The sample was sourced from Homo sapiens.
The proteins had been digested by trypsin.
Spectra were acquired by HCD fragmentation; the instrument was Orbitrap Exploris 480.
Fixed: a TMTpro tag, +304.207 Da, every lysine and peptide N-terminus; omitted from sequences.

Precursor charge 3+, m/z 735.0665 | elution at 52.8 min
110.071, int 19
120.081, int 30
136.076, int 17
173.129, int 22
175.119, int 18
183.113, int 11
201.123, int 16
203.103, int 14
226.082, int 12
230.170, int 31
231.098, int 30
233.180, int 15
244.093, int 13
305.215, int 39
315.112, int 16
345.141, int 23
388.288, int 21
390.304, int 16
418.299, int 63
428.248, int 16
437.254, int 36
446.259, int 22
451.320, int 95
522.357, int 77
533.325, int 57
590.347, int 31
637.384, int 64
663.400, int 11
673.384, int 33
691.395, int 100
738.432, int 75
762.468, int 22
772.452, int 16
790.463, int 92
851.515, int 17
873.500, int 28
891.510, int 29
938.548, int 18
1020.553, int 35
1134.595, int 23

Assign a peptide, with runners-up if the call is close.
IN[+0.9840]GTVTENMSLTDAK
P(correct): 0.99
Next best: -

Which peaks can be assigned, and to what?
173.129 (int. TV-CO); 183.113 (int. TV-H2O); 201.123 (int. TV); 203.103 (int. TE-CO); 226.082 (int. EN-H2O); 231.098 (int. TE); 244.093 (int. EN); 305.215 (cleaved tag); 345.141 (int. TEN); 390.304 (a(1)); 418.299 (b(1)); 451.320 (y(1)); 522.357 (y(2)); 533.325 (b(2)); 590.347 (b(3)); 637.384 (y(3)); 663.400 (a(4)); 673.384 (b(4)-H2O); 691.395 (b(4)); 738.432 (y(4)); 762.468 (a(5)); 772.452 (b(5)-H2O); 790.463 (b(5)); 851.515 (y(5)); 873.500 (b(6)-H2O); 891.510 (b(6)); 938.548 (y(6)); 1020.553 (b(7)); 1134.595 (b(8))